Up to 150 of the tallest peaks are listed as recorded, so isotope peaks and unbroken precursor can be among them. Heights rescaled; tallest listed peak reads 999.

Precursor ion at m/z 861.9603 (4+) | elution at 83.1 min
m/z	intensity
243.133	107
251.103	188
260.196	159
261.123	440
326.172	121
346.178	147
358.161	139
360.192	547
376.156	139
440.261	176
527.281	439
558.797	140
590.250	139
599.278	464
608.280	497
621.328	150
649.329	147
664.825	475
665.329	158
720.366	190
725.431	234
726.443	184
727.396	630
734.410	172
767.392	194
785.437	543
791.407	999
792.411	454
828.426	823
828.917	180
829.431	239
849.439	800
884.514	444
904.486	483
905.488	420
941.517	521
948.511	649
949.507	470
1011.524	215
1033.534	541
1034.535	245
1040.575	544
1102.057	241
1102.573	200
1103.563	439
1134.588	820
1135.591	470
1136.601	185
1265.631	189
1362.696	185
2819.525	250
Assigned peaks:
260.20 → y_2 +LK
621.33 → y_5 +DM[Oxidation]V
734.41 → y_6 +L
849.44 → y_7 +D
948.51 → y_8 +V
649.33 → b_5
720.37 → b_6 +A
791.41 → b_7 +A
904.49 → b_8 +L
1033.53 → b_9 +E
1134.59 → b_10 +T
1362.70 → b_12 +LD
767.39 → b_14²⁺ +NG
785.44 → y_7-CH4SO
884.51 → y_8-CH4SO
558.80 → b_10-H2O²⁺
1102.06 → b_20-H2O²⁺
1102.57 → b_20-NH3²⁺
360.19 → int(PYV)
376.16 → int(LDM[Oxidation])
792.41 → b_7+i
905.49 → b_8+i
949.51 → y_8+i
1034.54 → b_9+i
1135.59 → b_10+i
1136.60 → b_10+2i
Rank 1: DRTYLAALETLDNGKPYVISYLVDLDM[Oxidation]VLK (strong)
Mods: oxidation on M27; Elemental formula: C156H250N36O49S; Error: +6.5 ppm; Intensity explained: 56%; Protein: Aldehyde dehydrogenase, mitochondrial (Aldh2, P47738); Position in protein: 117-146; Measured neutral mass: 3443.812 Da; Order taken from the database: D1-L5, L11-D12, N13-G14, K15-L22, D26-V28, L29-K30

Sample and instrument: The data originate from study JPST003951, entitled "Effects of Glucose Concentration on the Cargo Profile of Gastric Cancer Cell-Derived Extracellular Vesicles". The sample material stems from Mus musculus. Experimental condition: strain: GAN-KP gastric cancer cells; material: extracellular vesicles from conditioned medium. Digestion protease: trypsin. Instrument of acquisition: Q Exactive.